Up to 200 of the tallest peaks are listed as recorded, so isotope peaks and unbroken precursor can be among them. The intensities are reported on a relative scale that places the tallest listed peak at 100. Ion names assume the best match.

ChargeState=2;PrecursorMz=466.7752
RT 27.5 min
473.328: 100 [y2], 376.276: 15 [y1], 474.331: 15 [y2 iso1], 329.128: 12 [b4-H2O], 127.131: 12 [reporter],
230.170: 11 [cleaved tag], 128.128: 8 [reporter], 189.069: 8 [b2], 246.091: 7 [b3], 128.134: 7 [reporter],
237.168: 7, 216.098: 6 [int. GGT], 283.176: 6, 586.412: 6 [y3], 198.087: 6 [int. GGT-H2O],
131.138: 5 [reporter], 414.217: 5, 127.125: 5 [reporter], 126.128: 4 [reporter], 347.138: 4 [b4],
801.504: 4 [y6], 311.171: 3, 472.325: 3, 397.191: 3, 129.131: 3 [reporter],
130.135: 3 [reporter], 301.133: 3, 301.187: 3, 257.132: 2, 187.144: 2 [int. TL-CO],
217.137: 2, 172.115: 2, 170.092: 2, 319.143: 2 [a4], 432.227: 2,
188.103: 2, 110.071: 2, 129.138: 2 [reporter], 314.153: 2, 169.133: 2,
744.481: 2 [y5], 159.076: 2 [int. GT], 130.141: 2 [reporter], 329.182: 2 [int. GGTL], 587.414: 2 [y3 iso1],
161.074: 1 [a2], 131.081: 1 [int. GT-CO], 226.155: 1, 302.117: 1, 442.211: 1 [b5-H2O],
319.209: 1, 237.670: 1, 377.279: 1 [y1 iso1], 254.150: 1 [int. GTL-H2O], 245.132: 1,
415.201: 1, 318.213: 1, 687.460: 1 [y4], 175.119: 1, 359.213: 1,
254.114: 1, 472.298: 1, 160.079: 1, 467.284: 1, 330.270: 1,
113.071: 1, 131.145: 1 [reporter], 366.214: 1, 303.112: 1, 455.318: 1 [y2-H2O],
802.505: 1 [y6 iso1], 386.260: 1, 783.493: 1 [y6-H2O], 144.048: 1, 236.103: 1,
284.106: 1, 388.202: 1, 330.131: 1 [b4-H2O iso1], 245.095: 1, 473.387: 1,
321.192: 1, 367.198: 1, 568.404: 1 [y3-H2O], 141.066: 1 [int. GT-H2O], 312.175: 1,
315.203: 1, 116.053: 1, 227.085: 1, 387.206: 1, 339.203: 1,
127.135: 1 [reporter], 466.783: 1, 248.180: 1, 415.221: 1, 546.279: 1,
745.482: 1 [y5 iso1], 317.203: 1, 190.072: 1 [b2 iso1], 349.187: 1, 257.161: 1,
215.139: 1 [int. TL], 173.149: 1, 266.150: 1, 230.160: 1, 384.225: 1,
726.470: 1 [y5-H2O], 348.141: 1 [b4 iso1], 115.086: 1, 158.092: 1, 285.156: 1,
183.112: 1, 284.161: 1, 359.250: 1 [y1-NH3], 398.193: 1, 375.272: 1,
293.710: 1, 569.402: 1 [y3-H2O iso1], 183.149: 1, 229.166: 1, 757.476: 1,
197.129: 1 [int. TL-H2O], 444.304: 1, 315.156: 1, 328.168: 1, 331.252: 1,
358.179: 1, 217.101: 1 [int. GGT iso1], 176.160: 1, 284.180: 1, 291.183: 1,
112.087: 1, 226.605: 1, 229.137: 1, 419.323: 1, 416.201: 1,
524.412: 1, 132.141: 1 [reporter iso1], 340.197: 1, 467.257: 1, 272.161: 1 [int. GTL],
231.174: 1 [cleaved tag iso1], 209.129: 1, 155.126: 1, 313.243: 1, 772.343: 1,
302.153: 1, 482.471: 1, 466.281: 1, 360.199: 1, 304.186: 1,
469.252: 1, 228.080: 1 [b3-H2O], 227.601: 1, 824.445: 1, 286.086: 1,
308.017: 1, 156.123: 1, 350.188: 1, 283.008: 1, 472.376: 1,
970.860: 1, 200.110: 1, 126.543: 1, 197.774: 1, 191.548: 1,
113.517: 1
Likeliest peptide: MGGTLPK[TMT6plex]
Conf.: very strong, 99%
Elemental formula: C38[13C]4H74N9[15N]O11S | Calculated mass: 931.5364 Da | Mass error: -0.6 ppm | Share of listed intensity explained: 73% | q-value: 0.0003 | Protein match: Glycine N-acyltransferase-like protein Keg1 (Keg1, Q9DCY0) | Protein positions: 229-235 | Species: Mus musculus | Neutral mass: 931.536 Da | Order not fixed by the main ion series: none

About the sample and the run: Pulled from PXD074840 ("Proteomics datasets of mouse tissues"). The sample is from Mus musculus. Sample details: strain: C57BL/6N; sex: male and female mixed in TMT set. Proteins were cut into peptides with trypsin. Data were collected with HCD fragmentation on Orbitrap Exploris 240.